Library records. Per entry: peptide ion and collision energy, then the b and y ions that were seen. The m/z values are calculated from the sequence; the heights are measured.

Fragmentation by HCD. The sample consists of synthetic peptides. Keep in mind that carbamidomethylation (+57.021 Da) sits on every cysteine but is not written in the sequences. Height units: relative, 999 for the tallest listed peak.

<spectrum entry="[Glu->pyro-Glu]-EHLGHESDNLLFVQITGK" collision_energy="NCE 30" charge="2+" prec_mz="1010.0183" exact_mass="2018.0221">
<peaks>
<pt mz="147.113" intensity="130" annotation="y1+"/>
<pt mz="204.134" intensity="390" annotation="y2+"/>
<pt mz="249.098" intensity="330" annotation="b2+"/>
<pt mz="305.182" intensity="999" annotation="y3+"/>
<pt mz="362.182" intensity="200" annotation="b3+"/>
<pt mz="418.266" intensity="569" annotation="y4+"/>
<pt mz="419.204" intensity="240" annotation="b4+"/>
<pt mz="501.207" intensity="160" annotation="b9++"/>
<pt mz="546.325" intensity="649" annotation="y5+"/>
<pt mz="556.263" intensity="440" annotation="b5+"/>
<pt mz="557.749" intensity="739" annotation="b10++"/>
<pt mz="614.291" intensity="679" annotation="b11++"/>
<pt mz="645.393" intensity="410" annotation="y6+"/>
<pt mz="685.305" intensity="460" annotation="b6+"/>
<pt mz="687.826" intensity="529" annotation="b12++"/>
<pt mz="737.360" intensity="160" annotation="b13++"/>
<pt mz="772.337" intensity="90" annotation="b7+"/>
<pt mz="792.461" intensity="420" annotation="y7+"/>
<pt mz="800.920" intensity="150" annotation="y14++"/>
<pt mz="801.389" intensity="180" annotation="b14++"/>
<pt mz="829.431" intensity="150" annotation="y15++"/>
<pt mz="857.931" intensity="50" annotation="b15++"/>
<pt mz="885.973" intensity="140" annotation="y16++"/>
<pt mz="887.364" intensity="250" annotation="b8+"/>
<pt mz="905.545" intensity="180" annotation="y8+"/>
<pt mz="908.455" intensity="40" annotation="b16++"/>
<pt mz="1018.630" intensity="50" annotation="y9+"/>
<pt mz="1114.491" intensity="539" annotation="b10+"/>
<pt mz="1132.672" intensity="120" annotation="y10+"/>
<pt mz="1227.575" intensity="649" annotation="b11+"/>
<pt mz="1247.699" intensity="60" annotation="y11+"/>
<pt mz="1334.731" intensity="190" annotation="y12+"/>
<pt mz="1374.644" intensity="390" annotation="b12+"/>
<pt mz="1463.774" intensity="170" annotation="y13+"/>
<pt mz="1473.712" intensity="350" annotation="b13+"/>
<pt mz="1600.833" intensity="60" annotation="y14+"/>
<pt mz="1601.771" intensity="230" annotation="b14+"/>
<pt mz="1657.854" intensity="50" annotation="y15+"/>
<pt mz="1714.855" intensity="90" annotation="b15+"/>
<pt mz="1815.902" intensity="20" annotation="b16+"/>
</peaks>
</spectrum>

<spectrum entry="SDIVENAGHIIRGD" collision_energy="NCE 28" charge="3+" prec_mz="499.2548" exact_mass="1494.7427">
<peaks>
<pt mz="134.045" intensity="70" annotation="y1+"/>
<pt mz="203.066" intensity="150" annotation="b2+"/>
<pt mz="316.150" intensity="140" annotation="b3+"/>
<pt mz="347.167" intensity="30" annotation="y3+"/>
<pt mz="355.701" intensity="30" annotation="y6++"/>
<pt mz="384.212" intensity="20" annotation="y7++"/>
<pt mz="415.219" intensity="20" annotation="b4+"/>
<pt mz="419.730" intensity="50" annotation="y8++"/>
<pt mz="460.251" intensity="80" annotation="y4+"/>
<pt mz="476.752" intensity="130" annotation="y9++"/>
<pt mz="541.273" intensity="629" annotation="y10++"/>
<pt mz="573.336" intensity="60" annotation="y5+"/>
<pt mz="590.807" intensity="999" annotation="y11++"/>
<pt mz="647.349" intensity="380" annotation="y12++"/>
<pt mz="704.863" intensity="60" annotation="y13++"/>
<pt mz="710.394" intensity="40" annotation="y6+"/>
<pt mz="767.416" intensity="80" annotation="y7+"/>
<pt mz="838.453" intensity="30" annotation="y8+"/>
<pt mz="952.496" intensity="50" annotation="y9+"/>
<pt mz="1081.538" intensity="40" annotation="y10+"/>
</peaks>
</spectrum>

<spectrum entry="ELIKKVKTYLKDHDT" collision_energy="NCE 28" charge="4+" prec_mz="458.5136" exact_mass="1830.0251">
<peaks>
<pt mz="120.066" intensity="266" annotation="y1+"/>
<pt mz="235.092" intensity="133" annotation="y2+"/>
<pt mz="243.134" intensity="67" annotation="b2+"/>
<pt mz="407.215" intensity="67" annotation="y10+++"/>
<pt mz="487.178" intensity="133" annotation="y4+"/>
<pt mz="492.612" intensity="200" annotation="y12+++"/>
<pt mz="530.307" intensity="533" annotation="y13+++"/>
<pt mz="532.987" intensity="133" annotation="b13+++"/>
<pt mz="560.785" intensity="133" annotation="y9++"/>
<pt mz="568.001" intensity="200" annotation="y14+++"/>
<pt mz="571.330" intensity="999" annotation="b14+++"/>
<pt mz="610.320" intensity="67" annotation="y10++"/>
<pt mz="615.273" intensity="133" annotation="y5+"/>
<pt mz="674.367" intensity="133" annotation="y11++"/>
</peaks>
</spectrum>

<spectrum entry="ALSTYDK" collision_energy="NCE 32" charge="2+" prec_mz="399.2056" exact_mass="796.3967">
<peaks>
<pt mz="147.113" intensity="619" annotation="y1+"/>
<pt mz="185.128" intensity="300" annotation="b2+"/>
<pt mz="262.140" intensity="609" annotation="y2+"/>
<pt mz="373.208" intensity="100" annotation="b4+"/>
<pt mz="425.203" intensity="420" annotation="y3+"/>
<pt mz="526.251" intensity="210" annotation="y4+"/>
<pt mz="613.283" intensity="999" annotation="y5+"/>
<pt mz="726.367" intensity="60" annotation="y6+"/>
</peaks>
</spectrum>

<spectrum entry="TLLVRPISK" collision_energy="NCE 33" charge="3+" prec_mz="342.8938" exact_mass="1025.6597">
<peaks>
<pt mz="147.113" intensity="999" annotation="y1+"/>
<pt mz="215.139" intensity="310" annotation="b2+"/>
<pt mz="234.145" intensity="599" annotation="y2+"/>
<pt mz="347.229" intensity="60" annotation="y3+"/>
<pt mz="350.229" intensity="280" annotation="y6++"/>
<pt mz="406.771" intensity="509" annotation="y7++"/>
<pt mz="444.282" intensity="270" annotation="y4+"/>
<pt mz="600.383" intensity="549" annotation="y5+"/>
<pt mz="699.451" intensity="969" annotation="y6+"/>
<pt mz="812.535" intensity="260" annotation="y7+"/>
</peaks>
</spectrum>